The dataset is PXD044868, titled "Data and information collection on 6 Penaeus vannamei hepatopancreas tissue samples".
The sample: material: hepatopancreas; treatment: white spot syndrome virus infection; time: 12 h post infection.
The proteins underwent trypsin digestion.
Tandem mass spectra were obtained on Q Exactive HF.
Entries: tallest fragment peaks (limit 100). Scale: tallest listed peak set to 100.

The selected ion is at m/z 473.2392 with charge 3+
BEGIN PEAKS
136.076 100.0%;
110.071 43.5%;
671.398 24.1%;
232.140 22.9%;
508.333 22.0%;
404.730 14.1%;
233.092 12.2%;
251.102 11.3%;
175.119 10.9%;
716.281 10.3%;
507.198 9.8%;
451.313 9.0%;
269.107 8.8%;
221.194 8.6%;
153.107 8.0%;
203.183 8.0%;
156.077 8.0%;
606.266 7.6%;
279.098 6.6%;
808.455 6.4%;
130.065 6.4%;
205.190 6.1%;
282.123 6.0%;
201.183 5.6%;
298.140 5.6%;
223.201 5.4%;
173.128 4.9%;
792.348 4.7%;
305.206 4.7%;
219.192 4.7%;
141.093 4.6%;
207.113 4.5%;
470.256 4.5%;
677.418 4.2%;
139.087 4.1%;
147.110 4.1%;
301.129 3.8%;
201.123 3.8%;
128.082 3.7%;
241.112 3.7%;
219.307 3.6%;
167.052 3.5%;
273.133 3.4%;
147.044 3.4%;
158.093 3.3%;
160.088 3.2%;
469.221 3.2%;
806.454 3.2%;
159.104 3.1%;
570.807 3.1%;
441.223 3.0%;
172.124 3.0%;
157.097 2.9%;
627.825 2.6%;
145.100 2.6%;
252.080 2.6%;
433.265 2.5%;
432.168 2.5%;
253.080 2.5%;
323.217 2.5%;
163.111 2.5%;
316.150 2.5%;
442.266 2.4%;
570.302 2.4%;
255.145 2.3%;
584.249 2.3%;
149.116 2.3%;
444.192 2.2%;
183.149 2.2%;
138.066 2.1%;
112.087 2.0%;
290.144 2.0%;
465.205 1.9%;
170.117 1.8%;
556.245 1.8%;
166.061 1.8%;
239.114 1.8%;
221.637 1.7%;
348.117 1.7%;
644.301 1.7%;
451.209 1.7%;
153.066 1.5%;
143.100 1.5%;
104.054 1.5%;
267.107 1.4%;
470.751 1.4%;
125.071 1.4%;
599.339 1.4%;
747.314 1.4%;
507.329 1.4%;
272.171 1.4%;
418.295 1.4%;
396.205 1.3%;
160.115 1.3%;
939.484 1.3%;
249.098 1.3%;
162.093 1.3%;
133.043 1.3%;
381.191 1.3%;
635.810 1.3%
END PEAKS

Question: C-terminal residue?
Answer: K, lysine.

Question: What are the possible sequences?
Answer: YDSIMHYGK[+304.2054]
Posterior probability: 0.99
Alternative assignments: -

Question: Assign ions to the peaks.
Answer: 104.05 [imm M], 110.07 [imm H], 136.08 [imm Y], 173.13 [int(SI-CO)], 201.12 [int(SI)], 251.10 [a(2)], 269.11 [int(MH)], 273.13 [int(HY-CO)], 279.10 [b(2)], 298.14 [int(DSI-H2O)], 301.13 [int(HY)], 316.15 [int(DSI)], 348.12 [b(3)-H2O], 404.73 [y(4)^2+], 432.17 [int(MHY)], 451.31 [y(1)], 469.22 [int(SIMH)], 470.26 [y(5)^2+], 508.33 [y(2)], 570.30 [y(7)^2+], 570.81 [y(7)^2+ isotope], 627.83 [y(8)^2+], 671.40 [y(3)], 747.31 [b(6)], 808.46 [y(4)], 939.48 [y(5)]

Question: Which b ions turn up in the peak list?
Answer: b2 and b6.